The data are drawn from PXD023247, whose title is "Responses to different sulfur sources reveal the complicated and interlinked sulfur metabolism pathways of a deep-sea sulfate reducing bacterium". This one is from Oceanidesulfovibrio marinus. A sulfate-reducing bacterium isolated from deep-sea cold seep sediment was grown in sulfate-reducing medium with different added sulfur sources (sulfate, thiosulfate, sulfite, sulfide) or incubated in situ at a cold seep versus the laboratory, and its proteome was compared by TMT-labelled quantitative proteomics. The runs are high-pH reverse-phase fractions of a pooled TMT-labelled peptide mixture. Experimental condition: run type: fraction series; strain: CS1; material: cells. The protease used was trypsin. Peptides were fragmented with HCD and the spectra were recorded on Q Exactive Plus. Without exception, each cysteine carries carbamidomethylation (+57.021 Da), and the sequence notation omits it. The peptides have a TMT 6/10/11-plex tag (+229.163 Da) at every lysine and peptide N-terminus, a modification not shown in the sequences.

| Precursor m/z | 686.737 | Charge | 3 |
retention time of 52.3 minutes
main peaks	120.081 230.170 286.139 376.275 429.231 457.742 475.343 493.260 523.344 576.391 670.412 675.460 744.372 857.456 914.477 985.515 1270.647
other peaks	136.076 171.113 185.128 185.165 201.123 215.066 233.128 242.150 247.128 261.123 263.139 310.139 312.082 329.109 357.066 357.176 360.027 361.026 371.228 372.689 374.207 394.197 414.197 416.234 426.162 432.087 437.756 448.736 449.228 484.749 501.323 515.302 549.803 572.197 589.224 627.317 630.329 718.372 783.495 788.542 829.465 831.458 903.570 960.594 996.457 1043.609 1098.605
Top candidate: ADVDNLGALGDIVTVK (high, 99%)
Backbone bonds with an ion: 14 of 15
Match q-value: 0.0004
Protein match: Large ribosomal subunit protein bL9 (rplI, A0ABX6NK14)
Residues: 7-22
Precursor neutral mass: 2057.189 Da
Fragment annotation:
  376.275 y1
  576.391 y3
  675.460 y4
  985.515 b8
  744.372 b5
  475.343 y2
  286.139 internal LGD
  230.170 tag ion
  429.231 internal DIVT
  1270.647 b11
  914.477 b7
  857.456 b6
  960.594 y7
  630.329 b4
  201.123 internal VT
  788.542 y5
  1098.605 b9
  903.570 y6
  357.176 internal ALGD
  416.234 b2
  242.150 internal LGA
  515.302 b3
  171.113 internal LG
  829.465 a6
  185.128 internal AL